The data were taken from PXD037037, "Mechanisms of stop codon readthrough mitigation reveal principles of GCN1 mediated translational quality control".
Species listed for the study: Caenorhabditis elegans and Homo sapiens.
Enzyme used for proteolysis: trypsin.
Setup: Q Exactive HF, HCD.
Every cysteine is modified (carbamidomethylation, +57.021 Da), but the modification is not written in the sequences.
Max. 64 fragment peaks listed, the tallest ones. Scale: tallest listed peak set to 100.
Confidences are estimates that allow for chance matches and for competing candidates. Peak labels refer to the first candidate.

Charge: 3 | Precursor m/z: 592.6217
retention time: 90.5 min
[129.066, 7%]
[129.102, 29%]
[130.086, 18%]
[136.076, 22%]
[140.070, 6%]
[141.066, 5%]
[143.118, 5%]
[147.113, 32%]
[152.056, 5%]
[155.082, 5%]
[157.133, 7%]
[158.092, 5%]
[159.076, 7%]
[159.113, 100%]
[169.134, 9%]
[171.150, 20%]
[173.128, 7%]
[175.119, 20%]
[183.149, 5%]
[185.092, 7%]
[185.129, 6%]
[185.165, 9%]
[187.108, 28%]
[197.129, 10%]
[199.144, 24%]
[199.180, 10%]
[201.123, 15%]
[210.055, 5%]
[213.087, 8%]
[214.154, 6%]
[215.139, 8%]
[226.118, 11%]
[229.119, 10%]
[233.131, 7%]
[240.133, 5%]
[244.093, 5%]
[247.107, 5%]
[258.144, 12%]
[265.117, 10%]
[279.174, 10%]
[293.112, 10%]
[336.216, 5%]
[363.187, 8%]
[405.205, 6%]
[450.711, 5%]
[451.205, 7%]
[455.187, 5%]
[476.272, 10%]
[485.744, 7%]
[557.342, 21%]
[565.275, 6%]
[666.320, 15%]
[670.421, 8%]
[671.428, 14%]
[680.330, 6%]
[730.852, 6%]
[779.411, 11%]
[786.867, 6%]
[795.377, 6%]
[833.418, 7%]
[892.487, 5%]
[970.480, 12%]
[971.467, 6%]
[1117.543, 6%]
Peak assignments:
147.113  y1 +K
363.187  y3 +SE
476.272  y4 +L
833.418  y7 +EID
970.480  y8 +H
485.744  y8^2
1117.543  y9 +F
680.330  y12^2 +GNA
730.852  y13^2 +T
795.377  y14^2 +E
187.108  b2 +SV
129.102  y1-H2O
130.086  y1-NH3
258.144  y2-H2O
786.867  y14-NH3^2
159.113  a2
Best candidate: SVETGNAFHEIDLSEK
Estimated confidence: very high
Alternatives: n/a
Modified residues: none
Elemental formula: C76H118N20O29
Mass error: +3.3 ppm
Share of listed intensity explained: 40%
Backbone bonds with an ion: 9 of 15
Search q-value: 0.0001
Order not shown by the fragments: S1-V2, G5-A7, E10-D12, S14-E15